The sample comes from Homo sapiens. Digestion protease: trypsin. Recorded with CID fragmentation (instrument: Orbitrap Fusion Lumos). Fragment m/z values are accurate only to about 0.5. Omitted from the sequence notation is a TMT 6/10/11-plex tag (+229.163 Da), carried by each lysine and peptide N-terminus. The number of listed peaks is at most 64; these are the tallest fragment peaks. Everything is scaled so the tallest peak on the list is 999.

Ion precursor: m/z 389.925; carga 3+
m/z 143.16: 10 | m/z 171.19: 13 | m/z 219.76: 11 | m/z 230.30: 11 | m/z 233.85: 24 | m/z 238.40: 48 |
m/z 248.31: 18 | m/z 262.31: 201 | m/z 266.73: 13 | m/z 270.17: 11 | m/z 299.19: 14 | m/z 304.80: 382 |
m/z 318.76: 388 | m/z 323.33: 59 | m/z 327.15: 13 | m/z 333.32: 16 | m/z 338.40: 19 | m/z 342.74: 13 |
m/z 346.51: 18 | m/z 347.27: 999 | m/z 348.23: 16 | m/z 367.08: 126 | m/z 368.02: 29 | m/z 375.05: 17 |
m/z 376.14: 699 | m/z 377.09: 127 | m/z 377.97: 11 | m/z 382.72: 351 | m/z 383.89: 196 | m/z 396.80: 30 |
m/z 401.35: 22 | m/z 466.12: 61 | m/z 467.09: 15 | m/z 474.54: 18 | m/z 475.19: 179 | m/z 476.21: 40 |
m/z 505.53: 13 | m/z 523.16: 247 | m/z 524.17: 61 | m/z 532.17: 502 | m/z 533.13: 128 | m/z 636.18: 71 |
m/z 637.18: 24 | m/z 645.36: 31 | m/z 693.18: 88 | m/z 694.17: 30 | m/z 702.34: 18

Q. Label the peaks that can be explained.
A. 376.14 is y(1) +K, 475.19 is y(2) +V, 532.17 is y(3) +G, 645.36 is y(4) +L, 323.33 is y(4)^2, 702.34 is y(5) +G, 401.35 is y(6)^2 +V, 367.08 is b(1) +H, 466.12 is b(2) +V, 523.16 is b(3) +G, 262.31 is b(3)^2, 636.18 is b(4) +L, 318.76 is b(4)^2, 693.18 is b(5) +G, 347.27 is b(5)^2, 396.80 is b(6)^2 +V, 368.02 is b(1) iso1, 377.09 is y(1) iso1, 467.09 is b(2) iso1, 476.21 is y(2) iso1, 524.17 is b(3) iso1, 533.13 is y(3) iso1, 637.18 is b(4) iso1, 694.17 is b(5) iso1

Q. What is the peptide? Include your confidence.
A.
- HVGLGVK (0.99)

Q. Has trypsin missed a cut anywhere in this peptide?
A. Zero.

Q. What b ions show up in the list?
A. b1, b2, b3, b4, b5 and b6.

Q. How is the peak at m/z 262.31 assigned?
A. The peak at m/z 262.31 is assigned to b(3)^2, which represents the first 3 residues (HVG), charge 2+.

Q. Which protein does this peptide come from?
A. Small ribosomal subunit protein uS5 (RPS2, P15880), residues 136 to 142.